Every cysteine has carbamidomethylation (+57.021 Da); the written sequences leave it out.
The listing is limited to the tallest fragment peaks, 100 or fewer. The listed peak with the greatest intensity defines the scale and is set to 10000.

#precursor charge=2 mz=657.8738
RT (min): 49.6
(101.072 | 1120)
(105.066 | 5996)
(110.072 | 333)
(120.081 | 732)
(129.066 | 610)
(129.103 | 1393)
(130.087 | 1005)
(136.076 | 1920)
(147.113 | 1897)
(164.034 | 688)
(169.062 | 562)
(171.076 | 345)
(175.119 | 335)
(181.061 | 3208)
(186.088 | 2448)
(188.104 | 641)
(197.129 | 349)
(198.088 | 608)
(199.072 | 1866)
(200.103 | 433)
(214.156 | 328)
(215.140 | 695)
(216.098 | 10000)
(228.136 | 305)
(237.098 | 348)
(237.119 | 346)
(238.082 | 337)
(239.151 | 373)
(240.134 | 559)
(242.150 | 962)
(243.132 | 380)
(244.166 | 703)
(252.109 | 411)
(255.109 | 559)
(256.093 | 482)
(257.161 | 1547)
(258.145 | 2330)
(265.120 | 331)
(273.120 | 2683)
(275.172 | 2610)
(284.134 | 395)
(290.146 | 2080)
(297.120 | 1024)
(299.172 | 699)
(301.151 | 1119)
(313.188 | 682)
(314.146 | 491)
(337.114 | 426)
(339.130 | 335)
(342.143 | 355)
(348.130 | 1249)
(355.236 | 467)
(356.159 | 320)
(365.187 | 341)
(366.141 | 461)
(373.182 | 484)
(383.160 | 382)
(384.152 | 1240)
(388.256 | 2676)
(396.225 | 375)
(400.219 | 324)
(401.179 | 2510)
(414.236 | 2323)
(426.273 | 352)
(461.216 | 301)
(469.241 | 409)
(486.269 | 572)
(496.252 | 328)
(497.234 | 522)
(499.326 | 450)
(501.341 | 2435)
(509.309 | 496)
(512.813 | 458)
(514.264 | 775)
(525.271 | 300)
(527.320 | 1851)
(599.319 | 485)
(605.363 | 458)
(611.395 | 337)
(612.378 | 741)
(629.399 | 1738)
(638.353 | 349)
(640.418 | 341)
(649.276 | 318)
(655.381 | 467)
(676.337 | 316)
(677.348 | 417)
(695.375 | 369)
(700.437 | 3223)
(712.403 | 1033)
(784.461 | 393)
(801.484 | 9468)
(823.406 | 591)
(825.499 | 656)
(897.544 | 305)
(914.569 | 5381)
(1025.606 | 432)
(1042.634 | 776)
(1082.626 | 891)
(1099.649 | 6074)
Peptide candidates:
* SQGQITAQLIQK, probability 99%
Mods: none
Formula: C56H99N17O19
Monoisotopic mass: 1313.7303 Da
Cleavages seen: 10 of 11
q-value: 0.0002
Protein: Putative polysaccharide biosynthesis protein (PBR_2418, D8DUL9)
Species: Segatella baroniae
Measured neutral mass: 1313.733 Da
Order not fixed by the main ion series: S1-Q2
Fragment ions:
216.10  b2+
801.48  y7+
1099.65  y10+
914.57  y8+
700.44  y6+
273.12  b3+
388.26  y3+
275.17  y2+
401.18  b4+
186.09  QG internal
501.34  y4+
258.15  y2-NH3+
414.24  QITA internal
147.11  y1+
199.07  b2-NH3+
629.40  y5+
257.16  y2-H2O+
129.10  y1-H2O+
384.15  b4-NH3+
101.07  Q immonium
301.15  TAQ internal
130.09  y1-NH3+
242.15  QI internal
1082.63  y10-NH3+
1042.63  y9+
514.26  b5+
612.38  y5-NH3+
299.17  GQI internal
215.14  IT internal
313.19  AQL internal
188.10  a2+
198.09  b2-H2O+
486.27  a5+
255.11  b3-H2O+
497.23  b5-NH3+
314.15  QGQ internal
373.18  a4+
256.09  b3-NH3+
355.24  QLI internal
512.81  y9-H2O++
200.10  AQ internal
1025.61  y9-NH3+
784.46  y7-NH3+
426.27  AQLI internal
197.13  IT-H2O internal
214.16  QI-CO internal
496.25  b5-H2O+
400.22  GQIT internal
897.54  y8-NH3+

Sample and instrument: The sample was sourced from Segatella baroniae B14. Experimental condition: strain: B14; material: cells; medium: M2-B. Digested with trypsin. Instrument: Q Exactive HF, HCD.